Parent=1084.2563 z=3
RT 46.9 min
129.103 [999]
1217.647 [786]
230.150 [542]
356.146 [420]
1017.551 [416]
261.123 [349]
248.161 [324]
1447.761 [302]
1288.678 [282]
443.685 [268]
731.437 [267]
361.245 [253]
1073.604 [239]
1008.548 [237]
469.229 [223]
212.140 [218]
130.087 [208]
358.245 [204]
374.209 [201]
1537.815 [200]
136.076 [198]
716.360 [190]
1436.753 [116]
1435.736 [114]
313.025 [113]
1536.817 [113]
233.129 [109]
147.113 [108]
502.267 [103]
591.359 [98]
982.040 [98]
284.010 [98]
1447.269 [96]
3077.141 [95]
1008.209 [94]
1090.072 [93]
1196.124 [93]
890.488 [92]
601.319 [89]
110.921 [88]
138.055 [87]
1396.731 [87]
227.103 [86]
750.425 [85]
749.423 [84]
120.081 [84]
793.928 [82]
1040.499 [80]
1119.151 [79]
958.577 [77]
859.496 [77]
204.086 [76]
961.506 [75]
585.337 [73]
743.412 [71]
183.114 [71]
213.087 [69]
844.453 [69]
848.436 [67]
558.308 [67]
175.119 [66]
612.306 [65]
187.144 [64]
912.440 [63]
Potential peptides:
  KTKPYIQVDIGGGQTKTFAPEEISAMVLTK	confident, 99%
Formula: C146H240N36O45S
From protein: Endoplasmic reticulum chaperone BiP (HSPA5, P11021)
Position in protein: 123-152
Fragment ions:
129.103 [999] [y1-H2O]
1217.647 [786] [y11]
230.150 [542] [b2]
356.146 [420] [internal-PEE]
1017.551 [416] [b19 2+]
261.123 [349] [internal-PY]
248.161 [324] [y2]
1447.761 [302] [y27 2+ isotope]
1288.678 [282] [y12]
443.685 [268] [unknown]
731.437 [267] [b6]
361.245 [253] [y3]
1073.604 [239] [b9]
1008.548 [237] [b19-H2O 2+]
469.229 [223] [internal-PEEI]
212.140 [218] [b2-H2O]
130.087 [208] [y1-NH3]
358.245 [204] [b3]
374.209 [201] [internal-PYI]
1537.815 [200] [y14 isotope]
136.076 [198] [immonium Y]
716.360 [190] [internal-PYIQVD]
1436.753 [116] [b27-H2O 2+]
1435.736 [114] [y13]
313.025 [113] [unknown]
1536.817 [113] [y14]
233.129 [109] [internal-PY-CO]
147.113 [108] [y1]
502.267 [103] [internal-PYIQ]
591.359 [98] [y5]
982.040 [98] [b18 2+]
284.010 [98] [unknown]
1447.269 [96] [y27 2+]
3077.141 [95] [unknown]
1008.209 [94] [unknown]
1090.072 [93] [unknown]
1196.124 [93] [unknown]
890.488 [92] [unknown]
601.319 [89] [unknown]
110.921 [88] [unknown]
138.055 [87] [unknown]
1396.731 [87] [unknown]
227.103 [86] [internal-PE]
750.425 [85] [unknown]
749.423 [84] [y7]
120.081 [84] [immonium F]
793.928 [82] [b15 2+]
1040.499 [80] [unknown]
1119.151 [79] [unknown]
958.577 [77] [b8]
859.496 [77] [b7]
204.086 [76] [unknown]
961.506 [75] [unknown]
585.337 [73] [b10-NH3 2+]
743.412 [71] [b14 2+]
183.114 [71] [unknown]
213.087 [69] [unknown]
844.453 [69] [unknown]
848.436 [67] [unknown]
558.308 [67] [unknown]
175.119 [66] [unknown]
612.306 [65] [unknown]
187.144 [64] [unknown]
912.440 [63] [unknown]

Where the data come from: Sample source (organism): Homo sapiens. Protease for the digest: trypsin. Fragmented by HCD.